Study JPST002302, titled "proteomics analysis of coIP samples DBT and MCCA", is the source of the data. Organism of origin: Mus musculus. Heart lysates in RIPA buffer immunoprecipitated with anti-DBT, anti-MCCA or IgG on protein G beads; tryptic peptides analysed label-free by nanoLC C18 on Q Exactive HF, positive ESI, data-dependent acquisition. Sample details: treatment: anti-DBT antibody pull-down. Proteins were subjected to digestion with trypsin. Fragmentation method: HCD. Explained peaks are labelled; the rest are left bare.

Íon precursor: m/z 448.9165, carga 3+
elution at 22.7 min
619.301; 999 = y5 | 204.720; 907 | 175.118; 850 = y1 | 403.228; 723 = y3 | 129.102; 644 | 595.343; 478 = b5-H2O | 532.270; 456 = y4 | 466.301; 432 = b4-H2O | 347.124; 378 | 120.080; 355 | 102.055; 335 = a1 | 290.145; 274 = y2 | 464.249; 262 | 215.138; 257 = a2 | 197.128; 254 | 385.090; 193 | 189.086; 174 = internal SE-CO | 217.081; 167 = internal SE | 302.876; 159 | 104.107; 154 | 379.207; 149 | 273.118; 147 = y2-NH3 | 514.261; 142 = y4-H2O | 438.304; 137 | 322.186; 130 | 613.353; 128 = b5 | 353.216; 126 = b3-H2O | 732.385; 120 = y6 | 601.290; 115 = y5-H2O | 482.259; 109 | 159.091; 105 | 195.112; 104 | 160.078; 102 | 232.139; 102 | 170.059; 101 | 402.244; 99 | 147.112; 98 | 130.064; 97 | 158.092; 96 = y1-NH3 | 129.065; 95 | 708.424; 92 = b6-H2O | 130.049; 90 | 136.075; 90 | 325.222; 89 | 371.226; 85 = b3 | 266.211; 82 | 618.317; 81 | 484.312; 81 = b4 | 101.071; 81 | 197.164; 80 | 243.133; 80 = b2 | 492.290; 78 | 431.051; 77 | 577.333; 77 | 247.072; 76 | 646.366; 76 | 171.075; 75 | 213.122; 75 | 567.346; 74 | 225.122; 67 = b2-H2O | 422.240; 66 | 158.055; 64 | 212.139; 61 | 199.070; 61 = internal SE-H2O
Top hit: EIKIEISELN[Deamidated]R
Certainty: very strong, 99%
Lower-ranked matches: n/a
Mods: deamidation on N10
Formula: C58H101N15O21
Matched intensity: 51%
Backbone bonds with an ion: 9 of 10
From protein: Keratin, type II cytoskeletal 2 epidermal (KRT2, P35908)
Protein positions: 391-401
Protein's organism: Homo sapiens
Order not fixed by the main ion series: E1-I2